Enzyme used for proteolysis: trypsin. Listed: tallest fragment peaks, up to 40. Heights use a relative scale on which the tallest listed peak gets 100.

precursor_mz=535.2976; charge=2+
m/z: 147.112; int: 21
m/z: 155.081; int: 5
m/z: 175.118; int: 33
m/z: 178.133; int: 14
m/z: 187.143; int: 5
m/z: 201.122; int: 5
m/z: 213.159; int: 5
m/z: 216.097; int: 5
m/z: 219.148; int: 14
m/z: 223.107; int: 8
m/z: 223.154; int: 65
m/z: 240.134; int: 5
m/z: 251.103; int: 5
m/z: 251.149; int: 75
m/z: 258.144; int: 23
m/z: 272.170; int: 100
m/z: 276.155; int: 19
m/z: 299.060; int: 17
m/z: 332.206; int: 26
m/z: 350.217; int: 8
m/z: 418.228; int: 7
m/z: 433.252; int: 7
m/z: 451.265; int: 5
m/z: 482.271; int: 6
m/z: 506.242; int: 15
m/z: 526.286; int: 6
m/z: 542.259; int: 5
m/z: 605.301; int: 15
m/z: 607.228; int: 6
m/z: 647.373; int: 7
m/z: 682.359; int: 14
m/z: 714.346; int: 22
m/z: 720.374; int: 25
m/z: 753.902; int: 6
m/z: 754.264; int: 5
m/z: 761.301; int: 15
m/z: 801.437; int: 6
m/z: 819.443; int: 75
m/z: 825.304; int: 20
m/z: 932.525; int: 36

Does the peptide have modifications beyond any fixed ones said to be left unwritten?
No modification to report.

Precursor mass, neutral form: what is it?
(m/z − 1.00728) × 2 = 1068.581 Da.

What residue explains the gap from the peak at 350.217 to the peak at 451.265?
It works out to 101.048, which fits threonine (T) (residue mass 101.048).

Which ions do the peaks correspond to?
147.112 y1 +K, 276.155 y2 +E, 506.242 y4 +TE, 720.374 y6 +TL, 819.443 y7 +V, 932.525 y8 +L, 251.149 b2 +HL, 350.217 b3 +V, 451.265 b4 +T, 258.144 y2-H2O, 801.437 y7-H2O, 332.206 b3-H2O, 433.252 b4-H2O, 223.154 a2, 526.286 precursor-H2O²⁺, 201.122 VT internal, 213.159 LV internal

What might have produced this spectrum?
{"HLVTLTEEK": 0.99}

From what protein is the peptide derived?
Serine/threonine-protein kinase RUNKEL (RUK, F4JY37), residues 830 to 838 (not unique: other genes encoding it, 2).

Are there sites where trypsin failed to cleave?
There are none.

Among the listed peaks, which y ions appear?
y1, y2, y4, y6, y7 and y8.